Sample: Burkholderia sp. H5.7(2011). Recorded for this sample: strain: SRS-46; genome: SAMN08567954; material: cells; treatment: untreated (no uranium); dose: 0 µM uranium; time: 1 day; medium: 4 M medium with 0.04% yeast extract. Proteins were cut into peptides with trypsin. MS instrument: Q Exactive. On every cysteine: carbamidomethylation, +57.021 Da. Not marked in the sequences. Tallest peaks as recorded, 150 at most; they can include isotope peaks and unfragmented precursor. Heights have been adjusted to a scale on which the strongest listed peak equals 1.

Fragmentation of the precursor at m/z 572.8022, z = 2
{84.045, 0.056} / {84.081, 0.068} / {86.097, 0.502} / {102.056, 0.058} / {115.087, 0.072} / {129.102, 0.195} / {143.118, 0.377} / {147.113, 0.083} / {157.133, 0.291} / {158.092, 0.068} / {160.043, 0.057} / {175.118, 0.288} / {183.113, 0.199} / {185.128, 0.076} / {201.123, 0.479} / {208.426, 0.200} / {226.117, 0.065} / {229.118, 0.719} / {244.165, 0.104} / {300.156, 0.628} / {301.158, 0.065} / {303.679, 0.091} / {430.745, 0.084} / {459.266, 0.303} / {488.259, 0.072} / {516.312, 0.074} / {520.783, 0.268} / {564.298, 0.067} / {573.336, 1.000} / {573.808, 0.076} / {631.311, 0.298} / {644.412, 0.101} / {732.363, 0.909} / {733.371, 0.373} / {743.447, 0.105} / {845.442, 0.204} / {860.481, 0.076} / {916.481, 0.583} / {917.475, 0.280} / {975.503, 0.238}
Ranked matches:
1. VEAITGDNAVR, 99%
Error: +1.3 ppm; Intensity explained: 61%; Bonds covered: 6 of 10; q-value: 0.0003; Observed mass: 1143.590 Da; Residues whose order the peaks leave open: V1-E2, G6-D7, N8-V10
Peaks accounted for: 84.045 -> Imm-E-18, 86.097 -> Imm-L/I, 102.056 -> Imm-E, 157.133 -> int AI-28, 158.092 -> y1-17, 175.118 -> y1, 185.128 -> int AI, 201.123 -> a2, 229.118 -> b2, 300.156 -> b3, 301.158 -> b3 M+1, 459.266 -> y4, 564.298 -> prec-17^2+, 631.311 -> y6, 732.363 -> y7, 733.371 -> y7 M+1, 845.442 -> y8, 916.481 -> y9